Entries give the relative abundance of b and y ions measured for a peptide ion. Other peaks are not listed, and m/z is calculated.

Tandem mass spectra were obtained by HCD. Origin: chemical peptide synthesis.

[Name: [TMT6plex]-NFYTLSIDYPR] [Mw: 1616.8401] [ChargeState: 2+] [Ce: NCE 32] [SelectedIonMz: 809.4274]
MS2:
- 175.119, 19 y1+
- 272.172, 14 y2+
- 344.213, 25 b1+
- 435.235, 100 y3+
- 491.282, 18 b2+
- 550.262, 3 y4+
- 654.345, 18 b3+
- 663.346, 2 y5+
- 750.378, 9 y6+
- 755.393, 16 b4+
- 863.462, 5 y7+
- 868.477, 14 b5+
- 955.509, 12 b6+
- 964.510, 10 y8+
- 1068.593, 3 b7+
- 1127.573, 13 y9+
- 1183.620, 55 b8+
- 1274.642, 9 y10+
- 1346.683, 6 b9+
- 1443.736, 4 b10+

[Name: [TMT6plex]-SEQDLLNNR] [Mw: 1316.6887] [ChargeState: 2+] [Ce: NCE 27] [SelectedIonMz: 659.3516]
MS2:
- 175.119, 16 y1+
- 289.162, 5 y2+
- 317.202, 9 b1+
- 403.205, 4 y3+
- 446.245, 17 b2+
- 516.289, 3 y4+
- 574.303, 5 b3+
- 629.373, 98 y5+
- 689.330, 100 b4+
- 744.400, 4 y6+
- 802.414, 11 b5+
- 872.458, 8 y7+
- 915.498, 11 b6+
- 1143.584, 5 b8+

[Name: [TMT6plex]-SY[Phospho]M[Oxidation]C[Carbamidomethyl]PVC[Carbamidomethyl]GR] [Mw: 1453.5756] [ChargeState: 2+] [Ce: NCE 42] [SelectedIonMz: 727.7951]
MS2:
- 175.119, 88 y1+
- 232.140, 48 y2+
- 317.202, 46 b1+
- 392.171, 59 y3+
- 560.232, 34 b2+
- 588.292, 100 y5+
- 707.267, 18 b3+
- 748.323, 25 y6+
- 867.298, 13 b4+

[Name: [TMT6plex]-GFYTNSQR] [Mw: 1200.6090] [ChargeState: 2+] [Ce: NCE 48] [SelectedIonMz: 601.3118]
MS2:
- 175.119, 95 y1+
- 287.192, 55 b1+
- 303.178, 17 y2+
- 390.210, 12 y3+
- 434.260, 100 b2+
- 504.252, 10 y4+
- 597.323, 63 b3+
- 698.371, 30 b4+
- 768.363, 10 y6+
- 812.414, 23 b5+

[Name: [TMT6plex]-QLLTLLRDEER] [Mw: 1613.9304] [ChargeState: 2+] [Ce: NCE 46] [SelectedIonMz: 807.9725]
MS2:
- 175.119, 72 y1+
- 304.162, 39 y2+
- 358.229, 100 b1+
- 433.204, 35 y3+
- 471.313, 56 b2+
- 548.231, 16 y4+
- 584.397, 37 b3+
- 591.874, 4 b8++
- 685.445, 37 b4+
- 720.917, 2 b10++
- 798.529, 17 b5+
- 911.613, 6 b6+
- 1182.741, 4 b8+
- 1257.716, 4 y10+
- 1311.783, 3 b9+

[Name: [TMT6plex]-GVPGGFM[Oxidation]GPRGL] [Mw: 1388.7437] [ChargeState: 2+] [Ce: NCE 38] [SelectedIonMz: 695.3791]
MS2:
- 189.123, 1 y2+
- 287.192, 52 b1+
- 386.260, 100 b2+
- 442.277, 5 y4+
- 499.299, 11 y5+
- 502.753, 3 y10++
- 597.356, 12 b5+
- 601.321, 3 b10++
- 629.832, 1 b11++
- 744.424, 16 b6+
- 850.424, 1 y8+
- 891.460, 5 b7+
- 907.445, 2 y9+
- 948.481, 3 b8+
- 1004.498, 16 y10+

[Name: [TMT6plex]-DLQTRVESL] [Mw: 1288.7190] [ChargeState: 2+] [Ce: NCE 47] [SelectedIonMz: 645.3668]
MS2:
- 132.102, 20 y1+
- 219.134, 22 y2+
- 345.197, 100 b1+
- 422.248, 20 b5++
- 447.245, 2 y4+
- 458.281, 65 b2+
- 471.782, 2 b6++
- 536.303, 5 b7++
- 579.819, 3 b8++
- 586.340, 70 b3+
- 603.346, 6 y5+
- 687.387, 15 b4+
- 832.452, 22 y7+
- 945.536, 23 y8+

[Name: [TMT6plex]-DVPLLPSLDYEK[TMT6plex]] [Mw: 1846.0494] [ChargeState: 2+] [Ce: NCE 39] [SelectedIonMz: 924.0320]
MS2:
- 345.197, 100 b1+
- 376.276, 25 y1+
- 444.266, 61 b2+
- 505.318, 11 y2+
- 540.792, 2 y7++
- 541.318, 17 b3+
- 654.402, 42 b4+
- 668.382, 32 y3+
- 767.486, 25 b5+
- 783.409, 9 y4+
- 896.493, 4 y5+
- 983.525, 4 y6+
- 1080.578, 44 y7+
- 1179.682, 3 b9+
- 1193.661, 7 y8+
- 1306.746, 2 y9+
- 1403.798, 12 y10+
- 1502.867, 2 y11+

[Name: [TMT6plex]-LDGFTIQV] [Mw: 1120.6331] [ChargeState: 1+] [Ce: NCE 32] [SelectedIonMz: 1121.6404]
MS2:
- 246.145, 4 y2+
- 343.254, 32 b1+
- 458.281, 94 b2+
- 515.303, 33 b3+
- 662.371, 68 b4+
- 763.419, 100 b5+
- 876.503, 67 b6+
- 1004.561, 46 b7+

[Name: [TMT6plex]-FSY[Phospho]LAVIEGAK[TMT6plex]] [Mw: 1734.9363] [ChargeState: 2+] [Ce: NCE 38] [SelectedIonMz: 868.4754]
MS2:
- 376.276, 84 y1+
- 377.239, 74 b1+
- 447.313, 27 y2+
- 464.271, 38 b2+
- 504.334, 100 y3+
- 633.377, 60 y4+
- 707.300, 22 b3+
- 746.461, 57 y5+
- 820.384, 34 b4+
- 845.529, 23 y6+
- 891.422, 60 b5+
- 916.567, 23 y7+
- 990.490, 39 b6+
- 1029.651, 11 y8+
- 1103.574, 13 b7+
- 1232.617, 9 b8+
- 1272.680, 2 y9+
- 1289.638, 4 b9+
- 1359.712, 7 y10+

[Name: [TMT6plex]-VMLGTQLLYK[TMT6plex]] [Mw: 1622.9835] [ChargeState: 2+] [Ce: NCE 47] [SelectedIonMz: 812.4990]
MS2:
- 329.239, 100 b1+
- 376.276, 53 y1+
- 460.279, 67 b2+
- 526.321, 8 y7++
- 539.339, 25 y2+
- 573.363, 21 b3+
- 630.385, 20 b4+
- 652.423, 9 y3+
- 731.432, 17 b5+
- 765.507, 4 y4+
- 859.491, 19 b6+
- 972.575, 5 b7+
- 1051.635, 3 y7+